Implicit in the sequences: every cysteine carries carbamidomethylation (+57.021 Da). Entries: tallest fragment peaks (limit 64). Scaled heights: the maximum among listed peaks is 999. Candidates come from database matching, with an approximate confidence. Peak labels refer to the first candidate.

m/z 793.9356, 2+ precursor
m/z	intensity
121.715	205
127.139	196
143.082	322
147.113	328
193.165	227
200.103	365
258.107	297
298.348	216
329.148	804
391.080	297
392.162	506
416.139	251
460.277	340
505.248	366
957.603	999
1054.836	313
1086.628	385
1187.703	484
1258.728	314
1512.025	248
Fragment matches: 147.113 is y1 +K, 460.277 is y4 +LAE, 957.603 is y9, 1086.628 is y10 +E, 1187.703 is y11 +T, 1258.728 is y12 +A, 143.082 is b1 +(+43.01)-V, 200.103 is b2 +G, 329.148 is b3 +E, 258.107 is internal-GEA
Candidates, best first: {"(+43.01)-VGEATETALIVLAEK": "80%"}

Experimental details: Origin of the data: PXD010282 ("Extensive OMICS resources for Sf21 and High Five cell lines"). The study covers Spodoptera frugiperda and Trichoplusia ni. The sample: strain: High Five; material: cells; extract: tryptic peptides, high pH reversed-phase prefractionated; method: MaxQuant Andromeda peak list, HCD FTMS. Proteins were digested with trypsin. Charge deconvolution was applied to those fragments whose charge was readable.